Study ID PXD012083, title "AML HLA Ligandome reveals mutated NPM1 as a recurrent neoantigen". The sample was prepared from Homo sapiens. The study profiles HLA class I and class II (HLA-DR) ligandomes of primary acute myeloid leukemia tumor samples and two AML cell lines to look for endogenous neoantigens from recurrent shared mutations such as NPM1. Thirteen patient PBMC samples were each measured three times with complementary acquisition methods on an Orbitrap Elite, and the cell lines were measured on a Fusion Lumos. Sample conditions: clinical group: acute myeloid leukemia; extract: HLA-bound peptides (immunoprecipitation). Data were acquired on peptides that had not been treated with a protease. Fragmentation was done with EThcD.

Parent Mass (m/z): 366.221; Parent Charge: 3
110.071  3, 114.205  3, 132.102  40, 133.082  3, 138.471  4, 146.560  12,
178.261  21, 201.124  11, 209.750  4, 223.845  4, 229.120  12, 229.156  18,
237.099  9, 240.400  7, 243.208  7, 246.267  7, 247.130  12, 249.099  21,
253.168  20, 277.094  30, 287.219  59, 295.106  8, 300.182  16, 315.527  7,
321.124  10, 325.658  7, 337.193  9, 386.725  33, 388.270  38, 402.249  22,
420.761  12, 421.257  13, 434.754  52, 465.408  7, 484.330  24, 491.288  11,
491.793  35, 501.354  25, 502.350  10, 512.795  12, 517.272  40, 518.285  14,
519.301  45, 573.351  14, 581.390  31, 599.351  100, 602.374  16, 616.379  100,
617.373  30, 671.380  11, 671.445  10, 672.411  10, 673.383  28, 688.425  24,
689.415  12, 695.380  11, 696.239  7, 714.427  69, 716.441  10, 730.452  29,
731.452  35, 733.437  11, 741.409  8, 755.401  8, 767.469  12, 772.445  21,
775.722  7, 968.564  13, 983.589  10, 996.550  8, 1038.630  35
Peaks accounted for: 132.102 (y1); 229.156 (y2); 253.168 (b2-NH3); 287.219 (c2); 337.193 (c5++); 386.725 (c6++); 402.249 (c3); 434.754 (b7++); 491.793 (c8++); 517.272 (c4); 581.390 (z5); 673.383 (c5); 772.445 (c6)
Assignment: LRDDRVLPL
Assignment confidence: 99%
Modified residues: none | Intensity explained: 28% | Protein match: Proteasome activator complex subunit 4 (PSME4, Q14997) | Organism: Homo sapiens | Measured neutral mass: 1095.641 Da